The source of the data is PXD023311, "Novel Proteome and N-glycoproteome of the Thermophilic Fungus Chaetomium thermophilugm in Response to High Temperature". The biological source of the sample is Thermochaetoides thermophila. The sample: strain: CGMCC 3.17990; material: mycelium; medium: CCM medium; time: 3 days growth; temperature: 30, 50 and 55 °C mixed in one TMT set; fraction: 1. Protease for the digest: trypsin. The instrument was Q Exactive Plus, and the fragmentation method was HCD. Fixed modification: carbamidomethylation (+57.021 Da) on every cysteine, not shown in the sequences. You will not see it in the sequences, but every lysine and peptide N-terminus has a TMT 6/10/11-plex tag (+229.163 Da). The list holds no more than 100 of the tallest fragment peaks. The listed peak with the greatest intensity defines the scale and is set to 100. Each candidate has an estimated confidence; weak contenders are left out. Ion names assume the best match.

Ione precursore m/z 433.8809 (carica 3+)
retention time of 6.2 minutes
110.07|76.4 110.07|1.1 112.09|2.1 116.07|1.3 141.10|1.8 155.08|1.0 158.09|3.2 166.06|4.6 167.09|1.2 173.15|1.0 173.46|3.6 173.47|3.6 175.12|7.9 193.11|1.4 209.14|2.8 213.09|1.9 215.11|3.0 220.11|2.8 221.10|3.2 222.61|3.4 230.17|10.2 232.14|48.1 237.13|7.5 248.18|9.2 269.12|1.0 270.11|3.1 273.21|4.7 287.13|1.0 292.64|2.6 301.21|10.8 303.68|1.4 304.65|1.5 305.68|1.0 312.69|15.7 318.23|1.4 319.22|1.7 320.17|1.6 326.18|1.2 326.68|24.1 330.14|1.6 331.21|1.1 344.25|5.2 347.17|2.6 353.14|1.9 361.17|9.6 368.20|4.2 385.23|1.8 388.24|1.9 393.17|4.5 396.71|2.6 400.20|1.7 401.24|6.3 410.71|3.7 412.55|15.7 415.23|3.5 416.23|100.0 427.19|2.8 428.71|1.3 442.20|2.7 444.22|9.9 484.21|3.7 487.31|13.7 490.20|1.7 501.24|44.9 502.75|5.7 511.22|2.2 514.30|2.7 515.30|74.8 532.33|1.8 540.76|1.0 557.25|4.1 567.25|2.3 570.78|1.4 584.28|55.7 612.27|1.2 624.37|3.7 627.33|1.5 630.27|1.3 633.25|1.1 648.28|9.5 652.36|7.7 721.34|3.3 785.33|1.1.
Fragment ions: y_1 175.12, y_2 232.14, y_3 347.17, y_4 444.22, y_4++ 222.61, y_5 501.24, y_6 648.28, y_7 785.33, y_7++ 393.17, b_1 301.21, b_2 416.23, b_3 515.30, b_4 652.36, b_4++ 326.68, b_5++ 400.20, b_6++ 428.71, y_1-NH3 158.09, y_2-NH3 215.11, y_3-NH3 330.14, y_4-NH3 427.19, y_5-NH3 484.21, y_6-CH4SO 584.28, y_6-H2O 630.27, y_7-CH4SO 721.34, y_7-CH4SO++ 361.17, a_1 273.21, a_2 388.24, a_3 487.31, a_4 624.37, precursor-CH4SO+++ 412.55, internal GP 155.08, internal VH-CO 209.14, internal PD 213.09, internal VH 237.13, internal GPD 270.11, imm H 110.07, imm R-NH3 112.09, intact tag 230.17
Call: ADVHM[+15.9949]GPDGR
Chance of being right: 99%
Calculated mass: 1298.6240 Da | Bond coverage: 9 of 9 | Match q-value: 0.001 | Neutral mass: 1298.621 Da | Order not fixed by the main ion series: none